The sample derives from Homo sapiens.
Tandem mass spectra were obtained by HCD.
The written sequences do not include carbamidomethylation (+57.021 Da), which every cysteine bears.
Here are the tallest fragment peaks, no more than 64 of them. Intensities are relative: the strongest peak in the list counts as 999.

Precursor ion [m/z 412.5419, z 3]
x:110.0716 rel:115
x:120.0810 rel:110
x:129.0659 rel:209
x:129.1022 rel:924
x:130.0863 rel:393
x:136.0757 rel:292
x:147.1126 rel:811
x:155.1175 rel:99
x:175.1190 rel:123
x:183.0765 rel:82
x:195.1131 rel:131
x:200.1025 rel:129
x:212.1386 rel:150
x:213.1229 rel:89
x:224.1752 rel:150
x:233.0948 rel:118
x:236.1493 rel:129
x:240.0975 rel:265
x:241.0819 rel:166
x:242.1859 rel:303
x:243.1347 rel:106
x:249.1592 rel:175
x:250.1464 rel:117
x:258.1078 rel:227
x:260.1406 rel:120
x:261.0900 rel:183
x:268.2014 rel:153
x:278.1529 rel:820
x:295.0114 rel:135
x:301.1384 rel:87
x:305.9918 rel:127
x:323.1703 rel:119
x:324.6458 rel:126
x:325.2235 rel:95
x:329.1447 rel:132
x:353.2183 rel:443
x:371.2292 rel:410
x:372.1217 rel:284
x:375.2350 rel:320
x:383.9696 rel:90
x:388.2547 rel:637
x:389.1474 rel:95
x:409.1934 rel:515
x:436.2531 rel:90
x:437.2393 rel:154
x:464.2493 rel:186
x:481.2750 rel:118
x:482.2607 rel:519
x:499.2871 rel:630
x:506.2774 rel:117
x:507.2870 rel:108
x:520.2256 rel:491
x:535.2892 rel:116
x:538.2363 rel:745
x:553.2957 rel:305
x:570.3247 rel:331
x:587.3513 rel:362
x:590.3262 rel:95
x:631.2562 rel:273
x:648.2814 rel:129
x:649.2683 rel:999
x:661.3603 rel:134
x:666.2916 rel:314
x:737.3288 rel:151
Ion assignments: y1 (147.1126), y2 (278.1529), y3 (409.1934), y4 (538.2363), y5 (666.2916), y6 (737.3288), b2 (242.1859), b3 (371.2292), b4 (499.2871), b4++ (250.1464), b5 (570.3247), y1-H2O (129.1022), y1-NH3 (130.0863), y2-H2O (260.1406), y4-H2O (520.2256), y5-H2O (648.2814), y5-NH3 (649.2683), y5-H2O++ (324.6458), b2-H2O (224.1752), b3-H2O (353.2183), b4-H2O (481.2750), b4-NH3 (482.2607), b5-NH3 (553.2957), internal QA (200.1025), internal EM-CO (233.0948), internal EQ-H2O (240.0975), internal LE (243.1347), internal EQ (258.1078), internal EM (261.0900), internal EQA (329.1447), internal QEM (389.1474)
Proposed sequence: KLEQAQEMMK, confident
PTMs: none
Molecular formula: C51H90N14O17S2
Theoretical neutral mass: 1234.6050 Da
Mass error: -0.9 ppm
From protein: Beta-taxilin (TXLNB, Q8N3L3)
Order taken from the database: K1-L2